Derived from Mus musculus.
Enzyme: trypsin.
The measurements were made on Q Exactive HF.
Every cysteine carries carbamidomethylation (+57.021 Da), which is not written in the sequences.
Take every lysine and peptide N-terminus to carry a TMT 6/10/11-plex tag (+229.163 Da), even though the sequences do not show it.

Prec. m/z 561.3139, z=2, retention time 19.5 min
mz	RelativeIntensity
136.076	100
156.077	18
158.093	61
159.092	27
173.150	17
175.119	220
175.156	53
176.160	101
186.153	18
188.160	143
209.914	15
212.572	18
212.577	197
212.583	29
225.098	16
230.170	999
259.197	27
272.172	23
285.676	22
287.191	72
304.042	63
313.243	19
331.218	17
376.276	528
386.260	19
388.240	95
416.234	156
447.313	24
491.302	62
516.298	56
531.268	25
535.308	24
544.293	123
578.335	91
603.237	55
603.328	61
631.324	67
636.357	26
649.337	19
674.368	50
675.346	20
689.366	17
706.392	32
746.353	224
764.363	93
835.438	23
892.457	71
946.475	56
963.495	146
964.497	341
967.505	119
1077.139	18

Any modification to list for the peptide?
Modifications to report: none.

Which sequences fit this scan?
GADASDK (fairly high, 85%)

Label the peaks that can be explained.
230.17 → cleaved tag
259.20 → a1
287.19 → b1
376.28 → y1
491.30 → y2
516.30 → a4
544.29 → b4
578.34 → y3
603.33 → a5
631.32 → b5
746.35 → b6
835.44 → y6

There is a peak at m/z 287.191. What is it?
That peak, m/z 287.191, is b1: the first residue (G), charge 1+.

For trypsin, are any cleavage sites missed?
None present.

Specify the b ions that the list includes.
b1, b4, b5 and b6.